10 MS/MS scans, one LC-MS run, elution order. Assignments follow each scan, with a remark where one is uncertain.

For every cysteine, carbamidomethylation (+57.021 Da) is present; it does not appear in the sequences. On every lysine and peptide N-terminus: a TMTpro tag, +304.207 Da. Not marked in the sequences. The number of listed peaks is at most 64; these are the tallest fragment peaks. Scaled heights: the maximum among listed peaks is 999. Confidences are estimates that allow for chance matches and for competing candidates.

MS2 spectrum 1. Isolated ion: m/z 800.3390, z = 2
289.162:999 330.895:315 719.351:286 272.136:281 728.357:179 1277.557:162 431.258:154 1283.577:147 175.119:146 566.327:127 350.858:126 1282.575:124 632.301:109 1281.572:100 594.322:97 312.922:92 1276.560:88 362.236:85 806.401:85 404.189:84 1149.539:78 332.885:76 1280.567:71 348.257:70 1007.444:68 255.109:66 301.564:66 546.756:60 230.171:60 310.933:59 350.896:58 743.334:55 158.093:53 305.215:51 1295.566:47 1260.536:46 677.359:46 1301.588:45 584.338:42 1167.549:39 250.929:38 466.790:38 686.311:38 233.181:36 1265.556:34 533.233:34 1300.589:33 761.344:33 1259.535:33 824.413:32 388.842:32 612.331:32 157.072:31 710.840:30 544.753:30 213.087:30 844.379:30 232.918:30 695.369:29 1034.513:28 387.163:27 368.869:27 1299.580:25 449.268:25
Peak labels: 158.09 -> y1-NH3, 175.12 -> y1, 272.14 -> y2-NH3, 289.16 -> y2, 305.22 -> tag ion, 362.24 -> b1, 387.16 -> y3-NH3, 404.19 -> y3, 431.26 -> b2-H3PO4, 533.23 -> y4, 594.32 -> b3-H3PO4, 632.30 -> y5, 743.33 -> y6-H2O, 761.34 -> y6, 844.38 -> y7-CH4SO, 1007.44 -> y8-CH4SO
Call: GS(+79.97)YM(+15.99)EVEDNR
Est. probability: 95%
Other candidates: GSY(+79.97)M(+15.99)EVEDNR - 5%
Positional isomers that this scan does not fully resolve.
Order not fixed by the main ion series: S2-M4

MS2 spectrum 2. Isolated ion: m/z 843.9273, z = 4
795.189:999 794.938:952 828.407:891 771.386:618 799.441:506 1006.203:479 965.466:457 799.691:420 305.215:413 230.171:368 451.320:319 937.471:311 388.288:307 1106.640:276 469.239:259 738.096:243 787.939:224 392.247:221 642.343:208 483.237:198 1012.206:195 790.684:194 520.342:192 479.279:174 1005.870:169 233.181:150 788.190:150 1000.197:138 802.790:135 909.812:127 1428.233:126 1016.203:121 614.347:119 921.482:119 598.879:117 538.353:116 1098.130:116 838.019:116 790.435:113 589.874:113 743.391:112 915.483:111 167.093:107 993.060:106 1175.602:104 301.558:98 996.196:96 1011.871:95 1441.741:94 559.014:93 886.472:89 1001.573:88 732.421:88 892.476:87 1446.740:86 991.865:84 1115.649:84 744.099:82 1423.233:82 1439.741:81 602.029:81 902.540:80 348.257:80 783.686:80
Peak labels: 305.22 -> tag ion, 392.25 -> b1, 451.32 -> y1, 479.28 -> b2, 483.24 -> b6++, 520.34 -> y2-H2O, 538.35 -> y2, 589.87 -> y5-H2O++, 598.88 -> y5++, 614.35 -> a3, 642.34 -> b3, 743.39 -> a4, 771.39 -> b4, 828.41 -> b5, 838.02 -> y9-H3PO4++, 902.54 -> y10-H3PO4++, 937.47 -> a6, 965.47 -> b6, 1175.60 -> b8
Call: SSYEGHPLS(+79.97)EERRPS(+79.97)PKESK
Est. probability: 60%
Other candidates: SSYEGHPLSEERRPS(+79.97)PKES(+79.97)K - 20%; SSYEGHPLS(+79.97)EERRPSPKES(+79.97)K - 15%
Positional isomers that this scan does not fully resolve.

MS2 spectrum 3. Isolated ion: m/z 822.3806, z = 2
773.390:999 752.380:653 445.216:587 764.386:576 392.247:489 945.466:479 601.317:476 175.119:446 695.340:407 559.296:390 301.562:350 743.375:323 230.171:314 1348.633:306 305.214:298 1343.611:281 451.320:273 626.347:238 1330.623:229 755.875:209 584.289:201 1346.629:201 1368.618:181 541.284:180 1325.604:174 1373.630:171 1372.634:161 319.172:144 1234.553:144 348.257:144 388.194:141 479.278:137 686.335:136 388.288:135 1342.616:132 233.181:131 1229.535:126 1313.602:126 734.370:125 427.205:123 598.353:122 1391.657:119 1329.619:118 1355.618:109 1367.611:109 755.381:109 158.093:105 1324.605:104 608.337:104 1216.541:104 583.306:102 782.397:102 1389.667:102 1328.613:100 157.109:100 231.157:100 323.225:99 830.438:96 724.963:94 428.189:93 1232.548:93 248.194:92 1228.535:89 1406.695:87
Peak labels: 157.11 -> y1-H2O, 158.09 -> y1-NH3, 175.12 -> y1, 305.21 -> tag ion, 319.17 -> y3, 388.19 -> y4-H3PO4, 392.25 -> b1, 445.22 -> y5-H3PO4, 479.28 -> b2, 598.35 -> a3, 601.32 -> y6-H3PO4, 608.34 -> b3-H2O, 626.35 -> b3, 686.34 -> b11-H3PO4++, 773.39 -> parent-H3PO4++, 830.44 -> b5, 945.47 -> b6
Call: SSFFGDRGS(+79.97)GSR
Est. probability: 70%
Other candidates: SSFFGDRGSGS(+79.97)R - 25%
Positional isomers that this scan does not fully resolve.

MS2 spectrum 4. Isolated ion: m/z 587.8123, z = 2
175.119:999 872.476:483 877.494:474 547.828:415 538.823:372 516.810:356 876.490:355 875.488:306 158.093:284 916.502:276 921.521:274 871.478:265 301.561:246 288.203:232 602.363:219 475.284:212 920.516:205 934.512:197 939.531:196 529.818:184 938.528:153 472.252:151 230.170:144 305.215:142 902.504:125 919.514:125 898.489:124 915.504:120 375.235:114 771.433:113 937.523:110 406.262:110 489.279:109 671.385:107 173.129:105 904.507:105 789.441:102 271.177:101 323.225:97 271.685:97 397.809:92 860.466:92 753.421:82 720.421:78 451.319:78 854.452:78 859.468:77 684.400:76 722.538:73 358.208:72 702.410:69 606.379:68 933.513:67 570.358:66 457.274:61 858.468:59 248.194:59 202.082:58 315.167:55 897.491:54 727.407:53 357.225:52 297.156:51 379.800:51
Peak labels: 158.09 -> y1-NH3, 175.12 -> y1, 271.18 -> y2-NH3, 288.20 -> y2, 297.16 -> internal INS-H2O, 305.22 -> tag ion, 315.17 -> internal INS, 357.23 -> y3-H2O, 358.21 -> y3-NH3, 375.24 -> y3, 406.26 -> b1, 472.25 -> y4-NH3, 475.28 -> b2-H3PO4, 489.28 -> y4, 538.82 -> parent-H3PO4++, 602.36 -> y5, 671.39 -> y6-H3PO4, 702.41 -> b4-H3PO4, 789.44 -> b5-H3PO4
Call: TS(+79.97)INSLR
Est. probability: 99%
Other candidates: nothing close
Order not fixed by the main ion series: none

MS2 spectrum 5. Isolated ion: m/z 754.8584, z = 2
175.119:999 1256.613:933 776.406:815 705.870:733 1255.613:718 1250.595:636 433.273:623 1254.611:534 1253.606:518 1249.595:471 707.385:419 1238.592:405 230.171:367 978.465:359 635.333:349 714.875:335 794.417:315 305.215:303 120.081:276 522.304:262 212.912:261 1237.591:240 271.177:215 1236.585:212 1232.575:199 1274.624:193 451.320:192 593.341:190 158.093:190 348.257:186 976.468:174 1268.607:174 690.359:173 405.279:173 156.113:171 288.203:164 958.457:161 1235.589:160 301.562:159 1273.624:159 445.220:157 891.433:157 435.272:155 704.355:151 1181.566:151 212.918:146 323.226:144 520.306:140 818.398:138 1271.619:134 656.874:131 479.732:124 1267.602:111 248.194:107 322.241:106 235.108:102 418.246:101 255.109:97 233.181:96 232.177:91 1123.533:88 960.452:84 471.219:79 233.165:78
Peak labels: 120.08 -> imm. F, 158.09 -> y1-NH3, 175.12 -> y1, 235.11 -> internal SF, 271.18 -> y2-NH3, 288.20 -> y2, 305.22 -> tag ion, 405.28 -> a1, 418.25 -> y3-NH3, 433.27 -> b1, 435.27 -> y3, 520.31 -> b2, 522.30 -> y4, 593.34 -> y5, 635.33 -> b3, 690.36 -> y6-NH3, 704.36 -> b4-H3PO4, 705.87 -> parent-H3PO4++, 707.39 -> y6, 776.41 -> y7-H3PO4, 818.40 -> b5-H3PO4, 891.43 -> y8-H3PO4, 976.47 -> b7-H3PO4, 978.47 -> y9-H3PO4, 1123.53 -> b8-H3PO4
Call: QSDS(+79.97)NASFLR
Est. probability: 99%
Other candidates: nothing close
Order not fixed by the main ion series: none

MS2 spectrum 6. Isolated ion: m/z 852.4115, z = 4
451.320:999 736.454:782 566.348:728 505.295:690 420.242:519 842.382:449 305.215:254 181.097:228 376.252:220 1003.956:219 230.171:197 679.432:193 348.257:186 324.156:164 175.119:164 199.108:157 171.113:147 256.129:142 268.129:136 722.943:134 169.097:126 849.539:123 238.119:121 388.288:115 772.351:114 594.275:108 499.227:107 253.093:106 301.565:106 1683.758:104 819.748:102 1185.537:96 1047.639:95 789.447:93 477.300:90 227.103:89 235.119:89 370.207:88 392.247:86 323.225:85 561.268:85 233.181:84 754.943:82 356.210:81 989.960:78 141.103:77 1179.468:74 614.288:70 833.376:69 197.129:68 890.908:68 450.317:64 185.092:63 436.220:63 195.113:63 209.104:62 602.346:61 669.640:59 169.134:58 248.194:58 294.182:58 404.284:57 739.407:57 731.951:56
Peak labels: 141.10 -> internal PA-CO, 169.10 -> internal PA, 171.11 -> internal IG, 181.10 -> internal PT-H2O, 185.09 -> internal SP, 195.11 -> internal PP, 199.11 -> internal PT, 227.10 -> internal EP, 235.12 -> internal PH, 238.12 -> internal PAS-H2O, 256.13 -> internal PAS, 305.22 -> tag ion, 324.16 -> internal PPE, 348.26 -> a1, 370.21 -> b4++, 376.25 -> b1, 451.32 -> y1, 477.30 -> a2, 505.30 -> b2, 566.35 -> y2, 602.35 -> b3, 679.43 -> y3, 736.45 -> y4, 739.41 -> b4, 772.35 -> b11++, 842.38 -> b13-H3PO4++, 849.54 -> y5, 890.91 -> b14-H3PO4++, 1003.96 -> b16-H3PO4++, 1047.64 -> y7, 1185.54 -> b8, 1683.76 -> b13-H3PO4
Call: AEPHSEDDSRDAS(+79.97)PPEPASPTIGLDK
Est. probability: 95%
Other candidates: nothing close
Order not fixed by the main ion series: S5-D8, S9-D11, A12-S19, P20-T21

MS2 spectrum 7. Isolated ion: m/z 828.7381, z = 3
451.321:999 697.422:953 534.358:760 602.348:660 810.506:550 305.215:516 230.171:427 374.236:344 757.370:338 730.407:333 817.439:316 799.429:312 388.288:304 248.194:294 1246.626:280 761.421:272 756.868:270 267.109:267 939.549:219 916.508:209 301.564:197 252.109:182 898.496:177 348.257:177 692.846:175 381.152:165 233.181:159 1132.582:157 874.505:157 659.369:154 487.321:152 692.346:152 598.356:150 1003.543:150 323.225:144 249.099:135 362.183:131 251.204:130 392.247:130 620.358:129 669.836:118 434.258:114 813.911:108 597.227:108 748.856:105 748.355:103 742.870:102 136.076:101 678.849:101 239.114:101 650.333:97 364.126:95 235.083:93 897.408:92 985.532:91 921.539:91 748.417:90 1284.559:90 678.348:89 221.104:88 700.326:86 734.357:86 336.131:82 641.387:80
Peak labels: 136.08 -> imm. Y, 305.22 -> tag ion, 381.15 -> internal ENH, 451.32 -> y1, 487.32 -> b2-H3PO4, 534.36 -> y2-CH4SO, 598.36 -> y2, 602.35 -> b3-H3PO4, 659.37 -> b4-H3PO4, 692.35 -> y8++, 692.85 -> y8++ isotope, 697.42 -> y3-CH4SO, 700.33 -> b3, 730.41 -> b5-H3PO4, 756.87 -> b12-H3PO4++, 757.37 -> b12-H3PO4++ isotope, 761.42 -> y3, 810.51 -> y4-CH4SO, 817.44 -> b6-H3PO4, 874.51 -> y4, 897.41 -> b6-H2O, 916.51 -> b7-H3PO4, 939.55 -> y5-CH4SO, 985.53 -> y5-H2O, 1003.54 -> y5, 1132.58 -> b9-H3PO4, 1246.63 -> b10-H3PO4
Call: S(+79.97)LDGASVSENHEIYM(+15.99)K
Est. probability: 98%
Other candidates: nothing close
Order not fixed by the main ion series: S1-D3, G4-S8, E9-H11

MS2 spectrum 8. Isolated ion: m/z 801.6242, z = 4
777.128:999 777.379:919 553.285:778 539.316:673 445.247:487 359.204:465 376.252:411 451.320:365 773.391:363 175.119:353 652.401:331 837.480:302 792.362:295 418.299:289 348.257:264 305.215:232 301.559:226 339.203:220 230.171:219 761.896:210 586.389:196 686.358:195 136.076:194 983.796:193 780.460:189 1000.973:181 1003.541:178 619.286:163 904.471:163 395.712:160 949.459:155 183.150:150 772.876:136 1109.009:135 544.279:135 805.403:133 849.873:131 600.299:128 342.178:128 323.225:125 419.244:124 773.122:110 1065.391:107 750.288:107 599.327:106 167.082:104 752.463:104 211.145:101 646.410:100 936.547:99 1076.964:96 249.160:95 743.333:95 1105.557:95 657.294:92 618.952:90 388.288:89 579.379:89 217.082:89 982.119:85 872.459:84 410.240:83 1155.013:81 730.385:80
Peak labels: 136.08 -> imm. Y, 175.12 -> y1, 217.08 -> internal SE, 305.22 -> tag ion, 342.18 -> y3-NH3, 348.26 -> a1, 359.20 -> y3, 376.25 -> b1, 395.71 -> y7++, 445.25 -> y8++, 539.32 -> b2, 544.28 -> y10-H2O++, 553.29 -> y10++, 599.33 -> y5-NH3, 652.40 -> b3, 686.36 -> y6-NH3, 752.46 -> a4, 761.90 -> b11++, 773.39 -> y7-NH3, 777.13 -> parent-H3PO4++++, 777.38 -> parent-H3PO4++++ isotope, 780.46 -> b4, 792.36 -> y14-H3PO4++, 837.48 -> b5, 849.87 -> y15-H3PO4++, 872.46 -> y8-NH3, 936.55 -> b6, 1000.97 -> b15-H3PO4++, 1105.56 -> y10, 1109.01 -> b17-H3PO4++
Call: AYLQGVAEDRDYMS(+79.97)DSEVSSTRPSR
Est. probability: 95%
Other candidates: AYLQGVAEDRDYMSDS(+79.97)EVSSTRPSR - 5%
Positional isomers that this scan does not fully resolve.
Order not fixed by the main ion series: A7-D11, Y12-D15, S16-E17, S19-R22, P23-S24

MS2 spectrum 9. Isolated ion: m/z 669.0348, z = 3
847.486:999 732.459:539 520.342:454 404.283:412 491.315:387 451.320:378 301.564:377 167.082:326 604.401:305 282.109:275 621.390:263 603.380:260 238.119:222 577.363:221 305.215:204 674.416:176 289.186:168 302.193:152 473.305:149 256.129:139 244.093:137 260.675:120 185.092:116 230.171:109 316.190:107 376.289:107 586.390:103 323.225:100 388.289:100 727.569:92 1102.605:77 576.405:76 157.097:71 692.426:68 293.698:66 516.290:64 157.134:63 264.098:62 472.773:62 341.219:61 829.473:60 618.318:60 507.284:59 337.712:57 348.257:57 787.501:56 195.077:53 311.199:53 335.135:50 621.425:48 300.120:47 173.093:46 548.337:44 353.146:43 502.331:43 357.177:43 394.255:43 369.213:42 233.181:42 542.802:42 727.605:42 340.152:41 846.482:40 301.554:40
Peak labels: 157.10 -> internal PS-CO, 167.08 -> internal PS-H2O, 173.09 -> internal AT, 185.09 -> internal PS, 238.12 -> internal PSA-H2O, 244.09 -> internal QD, 256.13 -> internal PSA, 260.68 -> y2-H3PO4++, 282.11 -> internal DPS-H2O, 300.12 -> internal DPS, 305.22 -> tag ion, 311.20 -> y3-H3PO4++, 357.18 -> internal LQD, 369.21 -> internal PSAL, 376.29 -> a1, 404.28 -> b1, 451.32 -> y1, 473.31 -> b2-H2O, 491.32 -> b2, 520.34 -> y2-H3PO4, 576.41 -> a3, 586.39 -> b3-H2O, 604.40 -> b3, 618.32 -> y2, 621.39 -> y3-H3PO4, 692.43 -> y4-H3PO4, 732.46 -> b4, 829.47 -> b5-H2O, 847.49 -> b5, 1102.61 -> b8
Call: VSLQDPSALATS(+79.97)K
Est. probability: 99%
Other candidates: nothing close
Order not fixed by the main ion series: P6-A8, L9-T11

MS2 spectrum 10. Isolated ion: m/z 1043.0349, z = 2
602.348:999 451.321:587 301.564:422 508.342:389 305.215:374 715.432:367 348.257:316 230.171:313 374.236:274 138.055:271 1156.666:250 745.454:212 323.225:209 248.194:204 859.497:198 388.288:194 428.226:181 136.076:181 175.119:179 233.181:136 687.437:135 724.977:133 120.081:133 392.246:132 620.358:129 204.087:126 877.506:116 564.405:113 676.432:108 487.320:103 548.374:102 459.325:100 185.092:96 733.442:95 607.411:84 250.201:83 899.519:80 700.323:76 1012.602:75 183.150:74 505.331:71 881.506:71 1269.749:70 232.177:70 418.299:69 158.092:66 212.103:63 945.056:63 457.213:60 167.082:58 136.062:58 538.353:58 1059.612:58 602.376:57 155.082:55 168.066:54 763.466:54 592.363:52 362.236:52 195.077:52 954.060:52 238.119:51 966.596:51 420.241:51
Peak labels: 305.22 -> tag ion, 392.25 -> b1, 451.32 -> y1, 487.32 -> b2-H2O, 505.33 -> b2, 508.34 -> y2, 592.36 -> a3, 602.35 -> b3-H2O, 607.41 -> y3, 620.36 -> b3, 676.43 -> y4-H3PO4, 715.43 -> b4-H2O, 733.44 -> b4, 763.47 -> y5-H3PO4, 877.51 -> y7-H3PO4, 899.52 -> b6-H3PO4, 1012.60 -> b7-H3PO4
Call: SLDLPS(+79.97)IGGSS(+79.97)VGK
Est. probability: 65%
Other candidates: S(+79.97)LDLPSIGGSS(+79.97)VGK - 15%; SLDLPS(+79.97)IGGS(+79.97)SVGK - 15%
Positional isomers that this scan does not fully resolve.

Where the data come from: Source species: Mus musculus. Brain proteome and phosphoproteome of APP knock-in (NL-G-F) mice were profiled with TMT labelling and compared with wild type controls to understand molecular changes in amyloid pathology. Conditions of this sample: material: brain. The digest was prepared with trypsin. Instrument: Q Exactive HF; fragmentation: HCD.